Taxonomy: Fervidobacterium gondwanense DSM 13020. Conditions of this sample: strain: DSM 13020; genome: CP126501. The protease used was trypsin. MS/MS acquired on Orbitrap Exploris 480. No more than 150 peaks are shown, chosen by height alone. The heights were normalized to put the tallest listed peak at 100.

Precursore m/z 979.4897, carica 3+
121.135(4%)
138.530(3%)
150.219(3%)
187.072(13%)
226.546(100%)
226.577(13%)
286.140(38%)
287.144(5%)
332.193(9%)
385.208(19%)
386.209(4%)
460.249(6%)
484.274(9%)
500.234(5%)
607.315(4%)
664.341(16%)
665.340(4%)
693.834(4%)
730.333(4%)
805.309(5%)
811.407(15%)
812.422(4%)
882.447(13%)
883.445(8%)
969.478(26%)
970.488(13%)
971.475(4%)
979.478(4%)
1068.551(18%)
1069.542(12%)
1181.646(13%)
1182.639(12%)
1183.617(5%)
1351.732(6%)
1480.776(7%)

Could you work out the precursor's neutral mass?
Multiplying (m/z − 1.00728) by 3 gives a neutral mass of 2935.447 Da.

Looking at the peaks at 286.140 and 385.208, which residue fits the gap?
The residue matching the gap of 99.068 is valine (V), residue mass 99.068.

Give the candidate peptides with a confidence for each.
1. DAVVVDETADLDAAAEGIIVSAFGFQGQK (confidence 99%)

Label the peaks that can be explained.
332.193 y3; 460.249 y4; 607.315 y5; 664.341 y6; 811.407 y7; 882.447 y8; 969.478 y9; 1068.551 y10; 1181.646 y11; 1351.732 y13; 1480.776 y14; 187.072 b2; 286.140 b3; 385.208 b4; 484.274 b5; 287.144 b3 13C; 386.209 b4 13C; 665.340 y6 13C; 883.445 y8 13C; 970.488 y9 13C; 1182.639 y11 13C

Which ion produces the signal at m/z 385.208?
m/z 385.208 is due to b4, that is, the first 4 residues (DAVV), charge 1+.

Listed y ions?
y3, y4, y5, y6, y7, y8, y9, y10, y11, y13 and y14.